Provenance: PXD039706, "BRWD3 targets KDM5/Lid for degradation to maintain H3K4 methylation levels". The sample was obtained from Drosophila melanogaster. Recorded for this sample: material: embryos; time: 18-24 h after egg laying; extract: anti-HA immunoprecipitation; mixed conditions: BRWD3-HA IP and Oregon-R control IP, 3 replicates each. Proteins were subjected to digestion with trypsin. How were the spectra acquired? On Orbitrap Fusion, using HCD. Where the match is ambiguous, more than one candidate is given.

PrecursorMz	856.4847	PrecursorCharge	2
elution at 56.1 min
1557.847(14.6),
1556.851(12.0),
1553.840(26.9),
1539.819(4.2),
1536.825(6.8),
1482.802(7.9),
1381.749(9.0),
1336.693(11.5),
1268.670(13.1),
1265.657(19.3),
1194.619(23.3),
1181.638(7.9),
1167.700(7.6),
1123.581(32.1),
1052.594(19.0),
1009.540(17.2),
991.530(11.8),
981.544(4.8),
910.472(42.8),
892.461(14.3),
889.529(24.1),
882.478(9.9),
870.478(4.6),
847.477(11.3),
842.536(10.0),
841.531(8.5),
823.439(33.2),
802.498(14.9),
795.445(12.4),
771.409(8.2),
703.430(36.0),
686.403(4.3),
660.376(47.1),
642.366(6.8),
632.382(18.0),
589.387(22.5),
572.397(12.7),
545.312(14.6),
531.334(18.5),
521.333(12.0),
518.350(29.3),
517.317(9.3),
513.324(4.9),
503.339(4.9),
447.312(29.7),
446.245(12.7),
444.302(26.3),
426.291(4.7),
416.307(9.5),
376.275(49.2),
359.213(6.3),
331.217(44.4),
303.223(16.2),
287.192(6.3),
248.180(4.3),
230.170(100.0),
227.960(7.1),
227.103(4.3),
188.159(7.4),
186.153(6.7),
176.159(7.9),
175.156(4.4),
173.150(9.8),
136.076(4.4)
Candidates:
- (tmt)-TLSEYSVNAAAK(tmt) [firm, 99%]
PTMs: a TMT 6/10/11-plex tag on the N-terminus and a TMT 6/10/11-plex tag on K12
Formula: C70[13C]8H128N16[15N]2O24
Theoretical neutral mass: 1710.9558 Da
Bond coverage: 11 of 11
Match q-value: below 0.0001
Protein: Lamin-C (LamC, Q03427)
Protein's organism: Drosophila melanogaster
Fragment matches:
136.076,imm Y
230.170,whole tag
303.223,a1
331.217,b1
376.275,y1
416.307,a2
426.291,b2-H2O
444.302,b2
447.312,y2
503.339,a3
513.324,b3-H2O
518.350,y3
531.334,b3
589.387,y4
632.382,a4
642.366,b4-H2O
660.376,b4
686.403,y5-NH3
703.430,y5
795.445,a5
802.498,y6
823.439,b5
847.477,precursor-H2O^2
882.478,a6
889.529,y7
892.461,b6-H2O
910.472,b6
981.544,a7
991.530,b7-H2O
1009.540,b7
1052.594,y8
1123.581,b8
1181.638,y9
1194.619,b9
1265.657,b10
1268.670,y10
1336.693,b11
1381.749,y11